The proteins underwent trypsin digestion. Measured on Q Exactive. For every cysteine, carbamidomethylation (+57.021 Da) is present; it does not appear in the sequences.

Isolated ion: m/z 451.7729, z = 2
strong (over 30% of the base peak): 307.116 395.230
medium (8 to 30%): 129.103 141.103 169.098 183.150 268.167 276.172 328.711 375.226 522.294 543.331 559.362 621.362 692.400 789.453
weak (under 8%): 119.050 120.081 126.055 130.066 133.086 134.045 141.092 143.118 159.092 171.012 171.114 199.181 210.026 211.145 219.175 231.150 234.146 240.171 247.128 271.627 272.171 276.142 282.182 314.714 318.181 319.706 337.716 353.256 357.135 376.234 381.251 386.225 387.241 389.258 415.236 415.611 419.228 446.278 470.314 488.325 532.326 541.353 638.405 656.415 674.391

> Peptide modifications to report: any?
No, none to report.

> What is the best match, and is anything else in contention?
IPAVFKID (prob. 99%)

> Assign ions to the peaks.
F immonium: 120.081
y1: 134.045
internal-PA-CO: 141.103
internal-AV-CO: 143.118
internal-PA: 169.098
internal-AV: 171.114
a2: 183.150
b2: 211.145
y2: 247.128
internal-PAV: 268.167
internal-FK: 276.172
b3: 282.182
internal-AVF: 318.181
b6-H2O++: 319.706
b6++: 328.711
a4: 353.256
y3: 375.226
b4: 381.251
y7-H2O++: 386.225
internal-FKI: 389.258
y7++: 395.230
internal-PAVF: 415.236
internal-AVFK: 446.278
internal-VFKI: 488.325
y4: 522.294
internal-PAVFK: 543.331
y5: 621.362
b6-H2O: 638.405
b6: 656.415
y6-H2O: 674.391
y6: 692.400
y7: 789.453

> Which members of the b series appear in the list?
b2, b3, b4 and b6.

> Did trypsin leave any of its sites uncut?
Missed cleavage count: 1; located after K6.